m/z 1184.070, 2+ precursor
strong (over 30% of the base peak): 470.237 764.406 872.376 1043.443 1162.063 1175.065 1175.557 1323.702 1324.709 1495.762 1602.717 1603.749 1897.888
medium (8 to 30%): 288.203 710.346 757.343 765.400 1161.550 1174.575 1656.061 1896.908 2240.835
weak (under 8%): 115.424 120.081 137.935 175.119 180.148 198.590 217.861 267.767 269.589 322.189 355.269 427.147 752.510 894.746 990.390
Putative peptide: RTPDGTEN(deam)GDFLALDLGGTNFR (prob. 65%) / RTPDGTENGDFLALDLGGTNFR isolated at M+1 (prob. 20%)
From protein: Hexokinase-1 (HK1, P19367)
Residues: 518-539
Protein's organism: Homo sapiens
Precursor neutral mass: 2366.125 Da
Fragment assignments (best match):
470.237 b4
764.406 y7
872.376 b8
1175.557 precursor-NH3 2+
1897.888 y18
1603.749 b15
1495.762 y14
1324.709 y12 isotope
1323.702 y12
1175.065 precursor-H2O 2+
757.343 b7
175.119 y1
322.189 y2
120.081 immonium F

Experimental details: Species of origin: Homo sapiens. Digestion protease: trypsin. These are HCD spectra.